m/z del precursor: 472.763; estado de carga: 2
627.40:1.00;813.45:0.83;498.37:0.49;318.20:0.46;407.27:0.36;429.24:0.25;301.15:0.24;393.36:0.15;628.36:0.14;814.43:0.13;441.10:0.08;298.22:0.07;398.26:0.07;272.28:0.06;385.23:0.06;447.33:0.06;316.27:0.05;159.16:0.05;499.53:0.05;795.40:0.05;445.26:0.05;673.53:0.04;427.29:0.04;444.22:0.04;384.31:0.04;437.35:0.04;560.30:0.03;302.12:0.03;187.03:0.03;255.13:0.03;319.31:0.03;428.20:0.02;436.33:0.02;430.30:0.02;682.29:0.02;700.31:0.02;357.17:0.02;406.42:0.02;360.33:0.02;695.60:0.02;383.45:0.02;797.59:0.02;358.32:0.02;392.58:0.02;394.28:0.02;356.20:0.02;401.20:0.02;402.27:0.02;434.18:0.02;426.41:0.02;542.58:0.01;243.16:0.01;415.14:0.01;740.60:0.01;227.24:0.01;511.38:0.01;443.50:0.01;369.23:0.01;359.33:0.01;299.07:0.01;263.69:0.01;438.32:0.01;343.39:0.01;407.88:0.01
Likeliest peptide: DRILEWL (near certain)
Modifications: none
Monoisotopic mass: 943.5127 Da
Protein's organism: Schizosaccharomyces pombe
What each peak is:
627.40:1.00 <b5>;813.45:0.83 <b6>;498.37:0.49 <b4>;318.20:0.46 <y2>;407.27:0.36 <b6²⁺>;429.24:0.25 <y3-H2O>;301.15:0.24 <y2-NH3>;393.36:0.15 <none>;628.36:0.14 <b5 isotope>;814.43:0.13 <b6 isotope>;441.10:0.08 <none>;298.22:0.07 <none>;398.26:0.07 <none>;272.28:0.06 <b2>;385.23:0.06 <b3>;447.33:0.06 <y3>;316.27:0.05 <none>;159.16:0.05 <Imm-W>;499.53:0.05 <b4 isotope>;795.40:0.05 <b6-H2O>;445.26:0.05 <none>;673.53:0.04 <y5>;427.29:0.04 <none>;444.22:0.04 <none>;384.31:0.04 <none>;437.35:0.04 <none>;560.30:0.03 <y4>;302.12:0.03 <none>;187.03:0.03 <none>;255.13:0.03 <b2-NH3>;319.31:0.03 <none>;428.20:0.02 <none>;436.33:0.02 <none>;430.30:0.02 <y3-H2O isotope>;682.29:0.02 <none>;700.31:0.02 <none>;357.17:0.02 <none>;406.42:0.02 <none>;360.33:0.02 <none>;695.60:0.02 <none>;383.45:0.02 <none>;797.59:0.02 <none>;358.32:0.02 <none>;392.58:0.02 <none>;394.28:0.02 <none>;356.20:0.02 <none>;401.20:0.02 <none>;402.27:0.02 <none>;434.18:0.02 <none>;426.41:0.02 <none>;542.58:0.01 <none>;243.16:0.01 <none>;415.14:0.01 <none>;740.60:0.01 <none>;227.24:0.01 <none>;511.38:0.01 <none>;443.50:0.01 <none>;369.23:0.01 <none>;359.33:0.01 <none>;299.07:0.01 <none>;263.69:0.01 <none>;438.32:0.01 <none>;343.39:0.01 <none>;407.88:0.01 <none>

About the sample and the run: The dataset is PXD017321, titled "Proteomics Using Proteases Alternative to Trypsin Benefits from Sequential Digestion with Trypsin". Taxonomy: Schizosaccharomyces pombe OY26. Conditions of this sample: strain: oy26; material: whole cell lysate; extract: in-gel digest with AspN. Cleavage enzyme: Asp-N. Instrument and fragmentation method: LTQ Orbitrap Elite, CID. Expect fragment mass errors of up to 0.5 m/z.